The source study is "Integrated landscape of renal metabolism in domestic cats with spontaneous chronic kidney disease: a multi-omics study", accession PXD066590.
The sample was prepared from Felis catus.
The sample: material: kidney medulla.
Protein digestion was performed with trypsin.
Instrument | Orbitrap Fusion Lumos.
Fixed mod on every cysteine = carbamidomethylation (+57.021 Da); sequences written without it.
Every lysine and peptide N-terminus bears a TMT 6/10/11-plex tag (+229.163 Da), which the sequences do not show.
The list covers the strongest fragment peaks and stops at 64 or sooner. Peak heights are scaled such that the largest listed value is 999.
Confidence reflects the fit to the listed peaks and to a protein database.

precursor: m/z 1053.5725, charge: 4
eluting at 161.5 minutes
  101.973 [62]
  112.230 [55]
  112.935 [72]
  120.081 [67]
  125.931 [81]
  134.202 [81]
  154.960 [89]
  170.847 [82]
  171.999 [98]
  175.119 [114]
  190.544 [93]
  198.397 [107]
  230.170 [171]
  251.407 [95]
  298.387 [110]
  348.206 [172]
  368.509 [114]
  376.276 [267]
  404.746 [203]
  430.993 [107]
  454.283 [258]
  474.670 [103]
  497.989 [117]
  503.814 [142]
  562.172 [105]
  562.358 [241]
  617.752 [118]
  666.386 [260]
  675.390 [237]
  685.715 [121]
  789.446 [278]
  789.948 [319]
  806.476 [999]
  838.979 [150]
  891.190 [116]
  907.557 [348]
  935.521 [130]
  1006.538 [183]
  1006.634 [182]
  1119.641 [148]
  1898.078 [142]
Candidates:
- SHQLLVVQNTVEVAQFINNNPEFLQLAEPFWK | 0.90
Modifications: only the fixed ones | Error: -0.3 ppm | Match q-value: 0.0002 | From protein: Complement component C7 (C7, A0ABI7YWA4) | Location: 268-299 | Organism: Felis catus | Order not shown by the fragments: S1-L4, Q8-T10, V11-E12, A14-Q25, L26-A27, P29-F30
Peak identities: 376.276 -> y(1) +K | 562.358 -> y(2) +W | 806.476 -> y(4) +PF | 935.521 -> y(5) +E | 1119.641 -> y(7) +LA | 348.206 -> b(4) 2+ | 404.746 -> b(5) 2+ +L | 907.557 -> b(6) +V | 454.283 -> b(6) 2+ | 1006.634 -> b(7) +V | 503.814 -> b(7) 2+ | 675.390 -> b(10) 2+ +QNT | 789.446 -> b(12) 2+ +VE | 838.979 -> b(13) 2+ +V | 666.386 -> b(10)-H2O 2+ | 120.081 -> immonium F | 230.170 -> whole tag | 789.948 -> b(12) 2+ iso1